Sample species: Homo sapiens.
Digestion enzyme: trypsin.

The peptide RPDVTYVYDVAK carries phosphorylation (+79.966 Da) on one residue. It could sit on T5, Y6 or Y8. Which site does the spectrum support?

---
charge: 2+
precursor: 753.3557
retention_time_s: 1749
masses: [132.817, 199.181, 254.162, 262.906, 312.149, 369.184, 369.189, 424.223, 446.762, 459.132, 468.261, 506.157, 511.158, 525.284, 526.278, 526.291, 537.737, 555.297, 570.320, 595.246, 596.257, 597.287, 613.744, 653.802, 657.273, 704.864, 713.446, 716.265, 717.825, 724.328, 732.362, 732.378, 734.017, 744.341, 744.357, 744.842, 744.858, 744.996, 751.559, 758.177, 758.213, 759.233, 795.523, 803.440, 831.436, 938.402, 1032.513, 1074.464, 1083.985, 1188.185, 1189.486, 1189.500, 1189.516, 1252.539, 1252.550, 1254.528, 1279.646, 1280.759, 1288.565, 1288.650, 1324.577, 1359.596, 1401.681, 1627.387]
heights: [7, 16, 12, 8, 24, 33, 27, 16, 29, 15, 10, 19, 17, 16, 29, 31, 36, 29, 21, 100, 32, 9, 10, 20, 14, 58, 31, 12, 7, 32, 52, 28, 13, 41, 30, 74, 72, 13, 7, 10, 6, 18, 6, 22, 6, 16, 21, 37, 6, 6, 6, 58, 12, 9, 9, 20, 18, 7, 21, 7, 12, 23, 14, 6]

It is on Y8, making the peptide RPDVTYVY[Phospho]DVAK. Localization to Y8 is in line with b(6) at 732.362 and b(7) at 831.436; localization to Y6 is not. The site that agrees with b(6) at 732.362 and b(7) at 831.436 is Y8 and not T5.

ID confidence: near certain
Fragment annotation: 254.16 [b(2)] | 369.19 [b(3)] | 468.26 [b(4)] | 537.74 [b(8) 2+] | 595.25 [b(9) 2+] | 657.27 [y(5)-H2O] | 732.36 [b(6)] | 744.36 [precursor-H2O 2+] | 744.84 [precursor-NH3 2+] | 803.44 [a(7)] | 831.44 [b(7)] | 1074.46 [b(8)] | 1189.49 [b(9)] | 1252.55 [y(10)] | 1288.57 [b(10)] | 1359.60 [b(11)]